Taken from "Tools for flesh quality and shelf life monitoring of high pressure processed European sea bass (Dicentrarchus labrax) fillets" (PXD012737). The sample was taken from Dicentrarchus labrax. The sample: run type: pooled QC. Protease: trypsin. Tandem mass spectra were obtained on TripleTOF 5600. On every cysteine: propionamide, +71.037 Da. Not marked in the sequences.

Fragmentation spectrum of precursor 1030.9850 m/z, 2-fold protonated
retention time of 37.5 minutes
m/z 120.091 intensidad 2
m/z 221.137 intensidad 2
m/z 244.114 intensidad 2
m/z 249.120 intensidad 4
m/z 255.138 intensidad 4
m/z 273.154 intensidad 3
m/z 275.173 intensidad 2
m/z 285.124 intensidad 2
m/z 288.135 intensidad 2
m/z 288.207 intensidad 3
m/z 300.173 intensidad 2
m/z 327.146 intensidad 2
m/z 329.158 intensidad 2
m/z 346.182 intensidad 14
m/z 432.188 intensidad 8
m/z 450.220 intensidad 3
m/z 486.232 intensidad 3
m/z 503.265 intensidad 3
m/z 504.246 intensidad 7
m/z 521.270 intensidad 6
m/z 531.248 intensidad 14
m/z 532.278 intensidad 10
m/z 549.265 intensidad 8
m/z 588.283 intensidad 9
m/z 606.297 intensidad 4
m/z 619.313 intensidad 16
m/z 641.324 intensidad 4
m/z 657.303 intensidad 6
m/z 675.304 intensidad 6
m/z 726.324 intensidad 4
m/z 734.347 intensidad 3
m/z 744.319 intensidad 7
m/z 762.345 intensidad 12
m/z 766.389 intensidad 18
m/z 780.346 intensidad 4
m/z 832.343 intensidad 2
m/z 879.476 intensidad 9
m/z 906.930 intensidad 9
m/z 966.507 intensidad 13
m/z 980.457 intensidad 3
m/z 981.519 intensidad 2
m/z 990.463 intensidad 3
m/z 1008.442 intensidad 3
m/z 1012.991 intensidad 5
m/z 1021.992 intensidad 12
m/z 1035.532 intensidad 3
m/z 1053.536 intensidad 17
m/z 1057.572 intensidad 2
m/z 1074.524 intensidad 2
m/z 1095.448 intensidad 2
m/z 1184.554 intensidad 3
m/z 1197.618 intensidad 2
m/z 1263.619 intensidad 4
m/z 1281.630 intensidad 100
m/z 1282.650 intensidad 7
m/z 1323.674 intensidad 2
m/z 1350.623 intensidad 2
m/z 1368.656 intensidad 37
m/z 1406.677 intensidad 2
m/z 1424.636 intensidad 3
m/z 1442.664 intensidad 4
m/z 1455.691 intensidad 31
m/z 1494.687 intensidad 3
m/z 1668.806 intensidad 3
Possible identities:
- TFGSGVGSSPMSSLFSSVGGGR (99%)
PTMs: none; Formula: C87H137N25O31S; Theoretical neutral mass: 2059.9633 Da; Mass error: -3.8 ppm; Intensity explained: 81%; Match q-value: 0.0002; Stretches of unproven order: G3-S4, G5-V6, S17-V18, G19-R22
Peak identities:
m/z 120.091 intensidad 2 <?>
m/z 221.137 intensidad 2 <?>
m/z 244.114 intensidad 2 <?>
m/z 249.120 intensidad 4 <b2>
m/z 255.138 intensidad 4 <?>
m/z 273.154 intensidad 3 <?>
m/z 275.173 intensidad 2 <?>
m/z 285.124 intensidad 2 <?>
m/z 288.135 intensidad 2 <b3-H2O>
m/z 288.207 intensidad 3 <?>
m/z 300.173 intensidad 2 <?>
m/z 327.146 intensidad 2 <?>
m/z 329.158 intensidad 2 <y4-NH3>
m/z 346.182 intensidad 14 <y4>
m/z 432.188 intensidad 8 <b5-H2O>
m/z 450.220 intensidad 3 <?>
m/z 486.232 intensidad 3 <?>
m/z 503.265 intensidad 3 <?>
m/z 504.246 intensidad 7 <?>
m/z 521.270 intensidad 6 <a6>
m/z 531.248 intensidad 14 <b6-H2O>
m/z 532.278 intensidad 10 <y6>
m/z 549.265 intensidad 8 <b6>
m/z 588.283 intensidad 9 <b7-H2O>
m/z 606.297 intensidad 4 <b7>
m/z 619.313 intensidad 16 <y7>
m/z 641.324 intensidad 4 <y13(2+)>
m/z 657.303 intensidad 6 <?>
m/z 675.304 intensidad 6 <b8-H2O>
m/z 726.324 intensidad 4 <?>
m/z 734.347 intensidad 3 <?>
m/z 744.319 intensidad 7 <?>
m/z 762.345 intensidad 12 <b9-H2O>
m/z 766.389 intensidad 18 <y8>
m/z 780.346 intensidad 4 <b9>
m/z 832.343 intensidad 2 <?>
m/z 879.476 intensidad 9 <y9>
m/z 906.930 intensidad 9 <y20(2+)>
m/z 966.507 intensidad 13 <y10>
m/z 980.457 intensidad 3 <y21(2+)>
m/z 981.519 intensidad 2 <?>
m/z 990.463 intensidad 3 <?>
m/z 1008.442 intensidad 3 <b11>
m/z 1012.991 intensidad 5 <?>
m/z 1021.992 intensidad 12 <parent-H2O(2+)>
m/z 1035.532 intensidad 3 <y11-H2O>
m/z 1053.536 intensidad 17 <y11>
m/z 1057.572 intensidad 2 <?>
m/z 1074.524 intensidad 2 <?>
m/z 1095.448 intensidad 2 <?>
m/z 1184.554 intensidad 3 <y12>
m/z 1197.618 intensidad 2 <?>
m/z 1263.619 intensidad 4 <y13-H2O>
m/z 1281.630 intensidad 100 <y13>
m/z 1282.650 intensidad 7 <?>
m/z 1323.674 intensidad 2 <?>
m/z 1350.623 intensidad 2 <y14-H2O>
m/z 1368.656 intensidad 37 <y14>
m/z 1406.677 intensidad 2 <?>
m/z 1424.636 intensidad 3 <b15-H2O>
m/z 1442.664 intensidad 4 <b15>
m/z 1455.691 intensidad 31 <y15>
m/z 1494.687 intensidad 3 <y16-H2O>
m/z 1668.806 intensidad 3 <y18>